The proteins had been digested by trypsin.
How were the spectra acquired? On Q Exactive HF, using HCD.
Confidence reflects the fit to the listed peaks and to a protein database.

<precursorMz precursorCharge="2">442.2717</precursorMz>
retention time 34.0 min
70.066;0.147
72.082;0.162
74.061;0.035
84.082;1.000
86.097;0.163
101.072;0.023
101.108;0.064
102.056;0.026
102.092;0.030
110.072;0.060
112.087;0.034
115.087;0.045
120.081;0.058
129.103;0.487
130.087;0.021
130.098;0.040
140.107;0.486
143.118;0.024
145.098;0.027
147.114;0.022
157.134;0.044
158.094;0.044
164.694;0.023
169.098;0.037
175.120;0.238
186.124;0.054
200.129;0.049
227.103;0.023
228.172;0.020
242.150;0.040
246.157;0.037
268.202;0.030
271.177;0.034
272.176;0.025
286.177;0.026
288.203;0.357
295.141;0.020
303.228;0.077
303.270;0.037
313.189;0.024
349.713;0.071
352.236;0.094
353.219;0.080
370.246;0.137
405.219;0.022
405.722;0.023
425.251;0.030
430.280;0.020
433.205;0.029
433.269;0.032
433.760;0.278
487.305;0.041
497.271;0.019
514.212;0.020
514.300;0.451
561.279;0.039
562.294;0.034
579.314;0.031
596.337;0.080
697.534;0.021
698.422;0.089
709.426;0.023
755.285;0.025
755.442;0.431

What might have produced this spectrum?
1) KGK(prop)PELR: 0.90

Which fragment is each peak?
70.066 = immonium P | 84.082 = immonium K-NH3 | 86.097 = immonium L/I | 101.108 = a1 | 102.056 = immonium E | 112.087 = immonium R-NH3 | 158.094 = y1-NH3 | 169.098 = b2-NH3 | 175.120 = y1 | 186.124 = b2 | 227.103 = internal PE | 242.150 = internal GK(prop) | 271.177 = y2-NH3 | 288.203 = y2 | 349.713 = y5++ | 352.236 = b3-H2O | 353.219 = b3-NH3 | 370.246 = b3 | 433.269 = prec-H2O++ | 433.760 = prec-NH3++ | 497.271 = y4-NH3 | 514.300 = y4 | 579.314 = b5-NH3 | 596.337 = b5 | 698.422 = y5 | 709.426 = b6 | 755.442 = y6

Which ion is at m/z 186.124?
The ion b2 accounts for m/z 186.124: the first 2 residues (KG), charge 1+.

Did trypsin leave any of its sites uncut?
Cleavage did not occur after K1; the total is 1.

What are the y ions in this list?
y1, y2, y4, y5 and y6.